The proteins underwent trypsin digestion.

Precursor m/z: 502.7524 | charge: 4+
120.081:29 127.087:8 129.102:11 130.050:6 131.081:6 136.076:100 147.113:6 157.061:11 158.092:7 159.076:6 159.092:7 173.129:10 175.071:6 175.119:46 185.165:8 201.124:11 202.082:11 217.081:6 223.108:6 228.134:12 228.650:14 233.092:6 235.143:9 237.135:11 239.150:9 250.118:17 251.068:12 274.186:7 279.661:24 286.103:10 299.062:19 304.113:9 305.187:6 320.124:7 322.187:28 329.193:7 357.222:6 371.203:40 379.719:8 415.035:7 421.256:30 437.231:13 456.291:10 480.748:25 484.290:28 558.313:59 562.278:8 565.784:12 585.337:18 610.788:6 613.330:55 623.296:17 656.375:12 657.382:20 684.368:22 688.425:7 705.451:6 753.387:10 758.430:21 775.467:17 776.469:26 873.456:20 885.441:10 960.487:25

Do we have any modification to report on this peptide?
No reportable modification.

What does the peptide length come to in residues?
17 residues.

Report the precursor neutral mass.
The expression (m/z − 1.00728) × 4 evaluates to 2006.980 Da.

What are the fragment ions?
  175.119 y1 +R
  322.187 y2 +F
  421.256 y3 +V
  558.313 y4 +H
  279.661 y4^2
  657.382 y5 +V
  329.193 y5^2
  758.430 y6 +T
  379.719 y6^2
  873.456 y7 +D
  437.231 y7^2
  960.487 y8 +S
  480.748 y8^2
  562.278 y9^2 +Y
  371.203 b3 +VRD
  484.290 b4 +I
  613.330 b5 +E
  684.368 b6 +A
  885.441 b8 +SN
  158.092 y1-NH3
  610.788 y10-NH3^2
  239.150 b2-NH3
  120.081 b2-NH3^2
  753.387 b7-H2O
  456.291 a4
  585.337 a5
  656.375 a6
  131.081 int. AS-CO
  159.076 int. AS
  173.129 int. TV-CO
  201.124 int. TV
  202.082 int. SN
  217.081 int. DT
  237.135 int. VH
  286.103 int. SDT-H2O
  304.113 int. SDT
  136.076 immonium Y

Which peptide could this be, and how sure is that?
VRDIEASNYSDTVHVFR
Chance of being right: 0.99
Lower-ranked matches: none close

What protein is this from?
K Homology domain-containing protein (PTSG_00962, F2TY00, Salpingoeca rosetta), residues 567 to 583.

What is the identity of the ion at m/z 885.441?
For m/z 885.441, the assignment is b8: the first 8 residues (VRDIEASN), charge 1+.

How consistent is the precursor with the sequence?
The computed m/z is 502.7525; the error is therefore -0.3 ppm.